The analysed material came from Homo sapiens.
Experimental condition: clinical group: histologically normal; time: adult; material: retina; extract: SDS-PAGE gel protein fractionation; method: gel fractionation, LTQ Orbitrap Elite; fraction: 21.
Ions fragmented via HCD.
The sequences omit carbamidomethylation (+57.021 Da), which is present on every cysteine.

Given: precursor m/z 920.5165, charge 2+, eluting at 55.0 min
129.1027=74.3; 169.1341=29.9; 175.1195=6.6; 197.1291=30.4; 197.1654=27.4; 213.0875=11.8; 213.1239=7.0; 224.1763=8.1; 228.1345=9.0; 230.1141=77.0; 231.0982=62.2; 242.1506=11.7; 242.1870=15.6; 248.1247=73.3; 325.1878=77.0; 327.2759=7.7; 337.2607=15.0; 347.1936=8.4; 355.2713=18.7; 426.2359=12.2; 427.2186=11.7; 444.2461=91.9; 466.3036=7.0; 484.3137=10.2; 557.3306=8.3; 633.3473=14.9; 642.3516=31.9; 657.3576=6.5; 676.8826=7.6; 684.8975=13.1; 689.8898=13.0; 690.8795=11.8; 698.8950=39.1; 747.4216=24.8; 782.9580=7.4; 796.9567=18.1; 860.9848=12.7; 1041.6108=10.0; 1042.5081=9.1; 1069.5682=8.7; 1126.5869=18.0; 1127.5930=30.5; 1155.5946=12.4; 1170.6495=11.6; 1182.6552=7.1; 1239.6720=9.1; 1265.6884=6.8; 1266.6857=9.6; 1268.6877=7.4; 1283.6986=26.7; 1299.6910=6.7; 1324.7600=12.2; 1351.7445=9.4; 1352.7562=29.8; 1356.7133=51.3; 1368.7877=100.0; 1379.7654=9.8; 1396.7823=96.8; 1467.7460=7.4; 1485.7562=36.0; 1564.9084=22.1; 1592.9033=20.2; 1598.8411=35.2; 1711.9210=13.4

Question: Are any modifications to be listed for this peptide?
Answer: No, none.

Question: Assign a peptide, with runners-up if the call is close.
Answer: KLLEGEENRITIPVQT
Confidence: 99%
Alternatives: none in contention

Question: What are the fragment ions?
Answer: y2 248.1247; y3 347.1936; y4 444.2461; y5 557.3306; y9 1041.6108; y10 1170.6495; y11 1299.6910; y12 1356.7133; y13 1485.7562; y14 1598.8411; y15 1711.9210; b2 242.1870; b3 355.2713; b4 484.3137; b9 1069.5682; b10 1182.6552; b11 1283.6986; b11(2+) 642.3516; b12 1396.7823; b12(2+) 698.8950; b13(2+) 747.4216; b14 1592.9033; b14(2+) 796.9567; b15(2+) 860.9848; y2-H2O 230.1141; y2-NH3 231.0982; y4-H2O 426.2359; y4-NH3 427.2186; y13-H2O 1467.7460; b2-H2O 224.1763; b3-H2O 337.2607; b4-H2O 466.3036; b11-H2O 1265.6884; b11-H2O(2+) 633.3473; b12-NH3 1379.7654; b12-H2O(2+) 689.8898; a3 327.2759; a12 1368.7877; a14 1564.9084; internal-PV-CO 169.1341; internal-PV 197.1291; internal-VQ 228.1345; internal-PVQ 325.1878; b11-H2O iso1 1266.6857

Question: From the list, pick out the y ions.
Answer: y2, y3, y4, y5, y9, y10, y11, y12, y13, y14 and y15.